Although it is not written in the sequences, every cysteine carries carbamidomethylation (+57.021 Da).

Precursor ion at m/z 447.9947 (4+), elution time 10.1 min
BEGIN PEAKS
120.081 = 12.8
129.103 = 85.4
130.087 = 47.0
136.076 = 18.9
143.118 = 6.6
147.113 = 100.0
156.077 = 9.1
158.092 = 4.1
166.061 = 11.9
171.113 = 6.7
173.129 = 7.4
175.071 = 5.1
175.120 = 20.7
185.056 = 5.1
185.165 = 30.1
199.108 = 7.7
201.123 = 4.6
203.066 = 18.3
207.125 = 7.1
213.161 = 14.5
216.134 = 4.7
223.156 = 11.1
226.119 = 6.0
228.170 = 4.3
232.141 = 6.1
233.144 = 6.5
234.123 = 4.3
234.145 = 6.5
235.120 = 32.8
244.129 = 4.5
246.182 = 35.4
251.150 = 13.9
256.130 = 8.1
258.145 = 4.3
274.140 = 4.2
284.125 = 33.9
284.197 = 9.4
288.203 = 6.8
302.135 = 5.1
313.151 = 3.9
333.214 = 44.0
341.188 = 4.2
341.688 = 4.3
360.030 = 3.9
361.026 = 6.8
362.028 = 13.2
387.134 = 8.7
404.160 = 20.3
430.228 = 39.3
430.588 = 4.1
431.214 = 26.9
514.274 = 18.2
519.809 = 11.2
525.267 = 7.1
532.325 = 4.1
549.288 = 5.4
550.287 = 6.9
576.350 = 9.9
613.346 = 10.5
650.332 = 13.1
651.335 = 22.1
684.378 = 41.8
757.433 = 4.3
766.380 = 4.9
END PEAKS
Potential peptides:
#1 KCDPHIGLLHR[Dimethyl]GTEK | long shot
Observed mass: 1787.950 Da
Assigned peaks:
BEGIN PEAKS
120.081 = 12.8 <?>
129.103 = 85.4 <y_1-H2O>
130.087 = 47.0 <y_1-NH3>
136.076 = 18.9 <?>
143.118 = 6.6 <?>
147.113 = 100.0 <y_1>
156.077 = 9.1 <?>
158.092 = 4.1 <?>
166.061 = 11.9 <?>
171.113 = 6.7 <?>
173.129 = 7.4 <?>
175.071 = 5.1 <?>
175.120 = 20.7 <?>
185.056 = 5.1 <?>
185.165 = 30.1 <?>
199.108 = 7.7 <?>
201.123 = 4.6 <?>
203.066 = 18.3 <?>
207.125 = 7.1 <?>
213.161 = 14.5 <?>
216.134 = 4.7 <?>
223.156 = 11.1 <?>
226.119 = 6.0 <?>
228.170 = 4.3 <?>
232.141 = 6.1 <?>
233.144 = 6.5 <?>
234.123 = 4.3 <?>
234.145 = 6.5 <?>
235.120 = 32.8 <?>
244.129 = 4.5 <?>
246.182 = 35.4 <?>
251.150 = 13.9 <?>
256.130 = 8.1 <?>
258.145 = 4.3 <y_2-H2O>
274.140 = 4.2 <?>
284.125 = 33.9 <?>
284.197 = 9.4 <int. IGL>
288.203 = 6.8 <?>
302.135 = 5.1 <?>
313.151 = 3.9 <?>
333.214 = 44.0 <?>
341.188 = 4.2 <?>
341.688 = 4.3 <?>
360.030 = 3.9 <?>
361.026 = 6.8 <?>
362.028 = 13.2 <?>
387.134 = 8.7 <b_3-NH3>
404.160 = 20.3 <b_3>
430.228 = 39.3 <?>
430.588 = 4.1 <?>
431.214 = 26.9 <?>
514.274 = 18.2 <?>
519.809 = 11.2 <y_9 2+>
525.267 = 7.1 <?>
532.325 = 4.1 <?>
549.288 = 5.4 <?>
550.287 = 6.9 <?>
576.350 = 9.9 <y_10 2+>
613.346 = 10.5 <?>
650.332 = 13.1 <?>
651.335 = 22.1 <?>
684.378 = 41.8 <?>
757.433 = 4.3 <?>
766.380 = 4.9 <?>
END PEAKS

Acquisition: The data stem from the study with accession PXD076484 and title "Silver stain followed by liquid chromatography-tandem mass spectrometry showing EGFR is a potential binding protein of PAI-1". Species sampled: Homo sapiens. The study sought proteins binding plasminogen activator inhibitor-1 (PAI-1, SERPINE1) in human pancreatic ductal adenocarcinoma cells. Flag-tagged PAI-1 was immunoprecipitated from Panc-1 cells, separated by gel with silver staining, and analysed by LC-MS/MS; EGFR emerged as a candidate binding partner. Recorded for this sample: strain: Panc-1; material: pancreatic ductal adenocarcinoma cells; treatment: pull-down with bait Flag-PAI-1; extract: anti-Flag immunoprecipitate. The protease here was trypsin. Run on Q Exactive Plus, fragmented with HCD.